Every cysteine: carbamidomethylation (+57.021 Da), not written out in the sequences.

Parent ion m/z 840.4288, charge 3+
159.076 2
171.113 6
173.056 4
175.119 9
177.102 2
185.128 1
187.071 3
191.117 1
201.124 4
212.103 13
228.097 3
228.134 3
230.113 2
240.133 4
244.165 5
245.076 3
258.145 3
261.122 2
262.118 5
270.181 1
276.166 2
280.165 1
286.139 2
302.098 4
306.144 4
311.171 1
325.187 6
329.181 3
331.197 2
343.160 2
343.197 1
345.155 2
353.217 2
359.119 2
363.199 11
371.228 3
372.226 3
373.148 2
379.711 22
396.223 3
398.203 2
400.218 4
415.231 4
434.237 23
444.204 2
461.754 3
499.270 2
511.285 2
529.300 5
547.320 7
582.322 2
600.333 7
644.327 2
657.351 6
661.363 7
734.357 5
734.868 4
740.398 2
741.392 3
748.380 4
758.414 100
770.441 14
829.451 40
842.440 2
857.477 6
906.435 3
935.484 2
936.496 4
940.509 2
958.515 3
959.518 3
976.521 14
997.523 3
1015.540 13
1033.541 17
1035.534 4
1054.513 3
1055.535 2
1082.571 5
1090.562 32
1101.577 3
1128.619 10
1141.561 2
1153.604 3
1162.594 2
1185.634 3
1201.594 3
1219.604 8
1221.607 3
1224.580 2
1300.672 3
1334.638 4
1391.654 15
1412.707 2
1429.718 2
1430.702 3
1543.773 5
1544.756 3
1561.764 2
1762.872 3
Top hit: KELSAAGLSTGIGDEGGFAPNIASTR - secure, 99%
Chemical formula: C107H175N31O39
Intensity explained: 84%
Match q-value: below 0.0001
Protein match: Enolase (eno, Q5LQL4)
Position in protein: 191-216
Measured neutral mass: 2518.265 Da
Residues the ladder does not order: K1-E2, S4-A5
Peak labels:
159.076  int SA
171.113  int GL
173.056  int GD
175.119  y1
185.128  int IA
187.071  int EG
201.124  int LS
212.103  int PN
228.134  int NI
230.113  int SAA
240.133  b2-H2O
245.076  int DE
258.145  b2
262.118  int GGF
276.166  y2
286.139  int IGD
302.098  int GDE
325.187  int PNI
329.181  b7²⁺
343.160  int GIGD
343.197  int LSAA
353.217  b3-H2O
359.119  int GDEG
363.199  y3
371.228  b3
379.711  y7²⁺
396.223  int APNI
415.231  y8²⁺
434.237  y4
499.270  b11-H2O²⁺
511.285  b5-H2O
529.300  b5
547.320  y5
582.322  b6-H2O
600.333  b6
644.327  y6-NH3
657.351  b7
661.363  y6
734.868  b16-H2O²⁺
740.398  y7-H2O
741.392  y7-NH3
758.414  y7
770.441  b8
829.451  y8
857.477  b9
940.509  b10-H2O
958.515  b10
959.518  b10 isotope
976.521  y9
997.523  b11-H2O
1015.540  b11
1033.541  y10
1090.562  y11
1128.619  b12
1185.634  b13
1201.594  y12-H2O
1219.604  y12
1300.672  b14
1334.638  y13
1391.654  y14
1412.707  b15-NH3
1429.718  b15
1543.773  b17
1561.764  y16

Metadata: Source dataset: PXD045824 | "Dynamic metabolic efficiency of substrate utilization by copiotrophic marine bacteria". Species in the dataset: Alteromonas macleodii and Ruegeria pomeroyi DSS-3. Conditions of this sample: strain: DSS-3; material: cells; medium: acetate. Digest: trypsin. Measurements were performed with Orbitrap Fusion as the instrument.